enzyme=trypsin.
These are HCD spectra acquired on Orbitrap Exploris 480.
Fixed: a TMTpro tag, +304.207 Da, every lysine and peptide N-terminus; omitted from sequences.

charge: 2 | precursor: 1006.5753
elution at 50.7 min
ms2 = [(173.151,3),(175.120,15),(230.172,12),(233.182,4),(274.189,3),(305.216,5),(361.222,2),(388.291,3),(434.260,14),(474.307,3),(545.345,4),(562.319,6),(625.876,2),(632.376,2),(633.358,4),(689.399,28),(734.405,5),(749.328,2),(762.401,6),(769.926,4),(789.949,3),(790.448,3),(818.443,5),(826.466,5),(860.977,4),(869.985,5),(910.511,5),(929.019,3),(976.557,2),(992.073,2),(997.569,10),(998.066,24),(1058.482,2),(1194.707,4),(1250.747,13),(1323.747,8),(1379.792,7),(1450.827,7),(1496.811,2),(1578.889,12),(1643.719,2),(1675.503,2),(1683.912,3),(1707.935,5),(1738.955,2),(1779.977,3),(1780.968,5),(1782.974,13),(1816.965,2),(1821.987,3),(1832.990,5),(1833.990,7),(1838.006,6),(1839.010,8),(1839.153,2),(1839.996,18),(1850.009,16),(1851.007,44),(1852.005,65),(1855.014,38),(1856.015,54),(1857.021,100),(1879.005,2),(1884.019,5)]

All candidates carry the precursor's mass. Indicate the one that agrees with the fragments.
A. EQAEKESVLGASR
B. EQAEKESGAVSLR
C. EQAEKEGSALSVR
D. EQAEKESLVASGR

Answer: C
Ion types: b and y; matched: 16 for A, 20 for B, 25 for C and 17 for D.

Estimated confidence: very strong
Fragment ions: y7 at 689.399 | precursor-NH3^2+ at 998.066 | y1 at 175.120 | b1 at 434.260 | y9 at 1250.747 | y12 at 1578.889 | precursor-H2O^2+ at 997.569 | b6 at 1323.747 | y11 at 1450.827 | y10 at 1379.792 | b2 at 562.319 | b4 at 762.401 | y8 at 818.443 | b8^2+ at 734.405 | b12-H2O^2+ at 910.511 | intact tag at 305.216 | b11^2+ at 869.985 | b10^2+ at 826.466 | b3 at 633.358 | b5 at 1194.707 | b11-H2O^2+ at 860.977 | y5 at 545.345 | b9^2+ at 769.926 | y2 at 274.189 | y4 at 474.307 | y12^2+ M+1 at 790.448 | y12^2+ at 789.949 | y3 at 361.222 | b11 at 1738.955 | y9^2+ at 625.876 | y6 at 632.376